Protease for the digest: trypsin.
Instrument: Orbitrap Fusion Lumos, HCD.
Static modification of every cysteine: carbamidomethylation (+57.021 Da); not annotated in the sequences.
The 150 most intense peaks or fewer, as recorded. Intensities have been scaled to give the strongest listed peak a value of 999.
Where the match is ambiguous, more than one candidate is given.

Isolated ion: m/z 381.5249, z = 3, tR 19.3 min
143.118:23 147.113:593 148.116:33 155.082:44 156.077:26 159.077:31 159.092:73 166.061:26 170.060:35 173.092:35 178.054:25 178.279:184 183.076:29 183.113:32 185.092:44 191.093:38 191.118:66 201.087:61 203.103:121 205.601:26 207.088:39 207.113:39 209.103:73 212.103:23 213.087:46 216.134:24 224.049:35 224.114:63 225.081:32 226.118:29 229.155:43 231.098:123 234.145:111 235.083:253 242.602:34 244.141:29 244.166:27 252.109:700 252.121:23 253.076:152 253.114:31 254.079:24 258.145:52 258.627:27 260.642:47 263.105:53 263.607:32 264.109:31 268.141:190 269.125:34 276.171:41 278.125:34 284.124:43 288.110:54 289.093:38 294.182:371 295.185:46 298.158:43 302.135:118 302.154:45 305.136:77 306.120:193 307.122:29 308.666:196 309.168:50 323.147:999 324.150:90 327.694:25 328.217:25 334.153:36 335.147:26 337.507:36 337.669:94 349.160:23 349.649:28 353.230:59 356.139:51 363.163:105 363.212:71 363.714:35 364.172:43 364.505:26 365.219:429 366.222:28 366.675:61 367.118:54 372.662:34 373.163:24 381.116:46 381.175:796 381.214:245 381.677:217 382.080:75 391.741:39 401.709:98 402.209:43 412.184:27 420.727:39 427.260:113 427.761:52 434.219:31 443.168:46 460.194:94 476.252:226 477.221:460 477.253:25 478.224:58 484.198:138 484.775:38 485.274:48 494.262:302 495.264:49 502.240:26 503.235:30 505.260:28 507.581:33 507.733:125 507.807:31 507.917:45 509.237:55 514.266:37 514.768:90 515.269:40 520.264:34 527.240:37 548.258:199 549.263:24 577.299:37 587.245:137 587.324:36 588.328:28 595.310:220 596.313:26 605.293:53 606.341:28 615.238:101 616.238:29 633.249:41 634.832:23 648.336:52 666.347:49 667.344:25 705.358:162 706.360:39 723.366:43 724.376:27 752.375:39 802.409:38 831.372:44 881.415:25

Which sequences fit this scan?
NHAPGATEAFK
Estimated confidence: very high, 99%

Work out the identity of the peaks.
y1 at 147.11; y2 at 294.18; y3 at 365.22; y3²⁺ at 183.11; y4 at 494.26; y5 at 595.31; y5²⁺ at 298.16; y6 at 666.35; y7 at 723.37; b2 at 252.11; b3 at 323.15; b5 at 477.22; b6 at 548.26; y2-H2O at 276.17; y4-H2O at 476.25; y5-H2O at 577.30; y6-H2O at 648.34; y7-H2O at 705.36; y8-H2O at 802.41; y8-H2O²⁺ at 401.71; b2-NH3 at 235.08; b3-H2O at 305.14; b3-NH3 at 306.12; b5-NH3 at 460.19; b9-H2O at 831.37; a2 at 224.11; a6 at 520.26; internal PG at 155.08; internal AT at 173.09; internal EA-H2O at 183.08; internal EA at 201.09; internal TE-CO at 203.10; internal HA at 209.10; internal TE-H2O at 213.09; internal APG at 226.12; internal TE at 231.10; internal ATE-H2O at 284.12; internal ATE at 302.14; y1 13C at 148.12; b2 13C at 253.11; y2 13C at 295.19; b3-NH3 13C at 307.12; b3 13C at 324.15; y3 13C at 366.22; y8-H2O²⁺ 13C at 402.21; y4-H2O 13C at 477.25; b5 13C at 478.22; y4 13C at 495.26; b6 13C at 549.26; y5 13C at 596.31; y7-H2O 13C at 706.36; y7 13C at 724.38

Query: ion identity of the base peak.
That peak, m/z 323.147, is b3: the first 3 residues (NHA), charge 1+.

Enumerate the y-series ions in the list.
y1, y2, y3, y4, y5, y6 and y7.